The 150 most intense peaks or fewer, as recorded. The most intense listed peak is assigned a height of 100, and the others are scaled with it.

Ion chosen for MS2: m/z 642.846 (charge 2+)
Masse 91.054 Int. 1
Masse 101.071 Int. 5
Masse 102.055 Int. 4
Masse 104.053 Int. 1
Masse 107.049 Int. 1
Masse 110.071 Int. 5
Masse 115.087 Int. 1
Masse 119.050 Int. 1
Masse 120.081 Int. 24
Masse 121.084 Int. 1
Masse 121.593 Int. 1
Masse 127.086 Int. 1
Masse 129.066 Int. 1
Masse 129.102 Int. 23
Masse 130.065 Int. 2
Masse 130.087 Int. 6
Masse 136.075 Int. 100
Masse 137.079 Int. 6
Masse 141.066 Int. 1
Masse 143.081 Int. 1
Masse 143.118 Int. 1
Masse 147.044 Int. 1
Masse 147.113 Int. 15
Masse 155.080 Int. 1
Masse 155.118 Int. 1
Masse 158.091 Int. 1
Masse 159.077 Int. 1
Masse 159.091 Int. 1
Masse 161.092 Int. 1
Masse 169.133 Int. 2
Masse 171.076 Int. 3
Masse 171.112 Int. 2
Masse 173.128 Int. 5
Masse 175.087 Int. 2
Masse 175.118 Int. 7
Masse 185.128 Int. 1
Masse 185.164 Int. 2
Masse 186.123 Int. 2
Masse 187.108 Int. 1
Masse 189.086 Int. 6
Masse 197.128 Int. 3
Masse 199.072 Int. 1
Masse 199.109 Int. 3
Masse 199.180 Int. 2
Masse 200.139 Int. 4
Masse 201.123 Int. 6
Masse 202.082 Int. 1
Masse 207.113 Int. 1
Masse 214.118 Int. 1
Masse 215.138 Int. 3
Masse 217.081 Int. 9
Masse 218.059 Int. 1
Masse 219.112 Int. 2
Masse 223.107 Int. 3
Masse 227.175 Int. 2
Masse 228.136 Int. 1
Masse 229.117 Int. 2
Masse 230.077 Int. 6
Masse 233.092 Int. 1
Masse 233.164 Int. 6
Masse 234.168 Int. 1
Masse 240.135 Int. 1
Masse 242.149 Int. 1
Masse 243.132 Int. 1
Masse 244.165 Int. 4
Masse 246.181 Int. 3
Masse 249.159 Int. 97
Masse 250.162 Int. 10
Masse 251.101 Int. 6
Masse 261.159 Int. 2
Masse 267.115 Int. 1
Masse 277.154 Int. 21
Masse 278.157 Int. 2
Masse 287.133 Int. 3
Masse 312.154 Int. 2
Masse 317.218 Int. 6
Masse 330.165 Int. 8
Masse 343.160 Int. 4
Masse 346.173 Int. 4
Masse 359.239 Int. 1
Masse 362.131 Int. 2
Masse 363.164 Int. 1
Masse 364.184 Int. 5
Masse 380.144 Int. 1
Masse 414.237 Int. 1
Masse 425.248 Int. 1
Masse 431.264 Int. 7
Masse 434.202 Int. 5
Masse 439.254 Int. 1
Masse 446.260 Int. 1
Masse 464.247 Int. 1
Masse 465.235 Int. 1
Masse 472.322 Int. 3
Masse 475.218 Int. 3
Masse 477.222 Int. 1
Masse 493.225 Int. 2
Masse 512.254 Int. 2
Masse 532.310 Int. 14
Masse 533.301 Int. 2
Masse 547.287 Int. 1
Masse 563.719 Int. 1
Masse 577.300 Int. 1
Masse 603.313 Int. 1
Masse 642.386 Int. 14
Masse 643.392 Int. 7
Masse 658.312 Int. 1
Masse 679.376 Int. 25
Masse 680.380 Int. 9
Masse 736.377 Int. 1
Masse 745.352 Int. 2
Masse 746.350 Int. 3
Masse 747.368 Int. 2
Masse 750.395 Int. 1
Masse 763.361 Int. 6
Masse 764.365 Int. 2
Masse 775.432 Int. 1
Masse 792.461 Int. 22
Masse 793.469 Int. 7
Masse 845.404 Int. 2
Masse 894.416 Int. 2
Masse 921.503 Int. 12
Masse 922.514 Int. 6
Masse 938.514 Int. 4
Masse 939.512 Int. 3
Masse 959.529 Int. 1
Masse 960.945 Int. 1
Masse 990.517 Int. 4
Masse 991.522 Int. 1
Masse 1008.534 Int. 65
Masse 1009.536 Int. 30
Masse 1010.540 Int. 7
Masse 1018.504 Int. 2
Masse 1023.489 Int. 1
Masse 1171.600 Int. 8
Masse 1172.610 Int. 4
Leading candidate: LYSELFTNAVK - 0.99
Molecular formula: C60H93N13O18 | Matched intensity: 78% | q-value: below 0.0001 | Organism: Nasonia vitripennis | Measured neutral mass: 1283.677 Da | Residues whose order the peaks leave open: none
Peaks accounted for: 136.08 Imm-Y, 249.16 a2+, 1008.53 y9+, 1009.54 y9+ 13C, 679.38 y6+, 120.08 Imm-F, 129.10 y1-H2O+, 792.46 y7+, 277.15 b2+, 147.11 y1+, 532.31 y5+, 921.50 y8+, 250.16 a2+ 13C, 680.38 y6+ 13C, 217.08 internal SE, 1171.60 y10+, 330.17 internal SEL, 793.47 y7+ 13C, 1010.54 y9+ 13C2, 431.26 y4+, 233.16 internal LF-CO, 317.22 y3+, 137.08 Imm-Y 13C, 130.09 y1-NH3+, 251.10 internal YS, 189.09 internal SE-CO, 922.51 y8+ 13C, 434.20 internal FTNA, 364.18 b3+, 990.52 y9-H2O+, 1172.61 y10+ 13C, 346.17 b3-H2O+, 102.06 Imm-E, 246.18 y2+, 215.14 internal EL-CO, 475.22 b4-H2O+, 223.11 internal YS-CO, 287.13 internal TNA, 312.15 internal SEL-H2O, 278.16 b2+ 13C, 493.23 b4+, 362.13 internal YSE-H2O, 171.11 internal AV, 261.16 internal LF, 363.16 internal FTN, 380.14 internal YSE, 143.12 internal AV-CO, 233.09 internal YS-H2O, 991.52 y9-H2O+ 13C, 577.30 y10-H2O++, 465.24 a4+, 199.07 internal SE-H2O, 243.13 internal EL, 775.43 y7-NH3+, 234.17 internal LF-CO 13C, 414.24 y4-NH3+, 121.08 Imm-F 13C

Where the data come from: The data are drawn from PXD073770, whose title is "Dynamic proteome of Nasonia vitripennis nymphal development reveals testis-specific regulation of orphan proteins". Sample from Nasonia vitripennis. The peptides result from digestion with trypsin. Instrument = Q Exactive HF.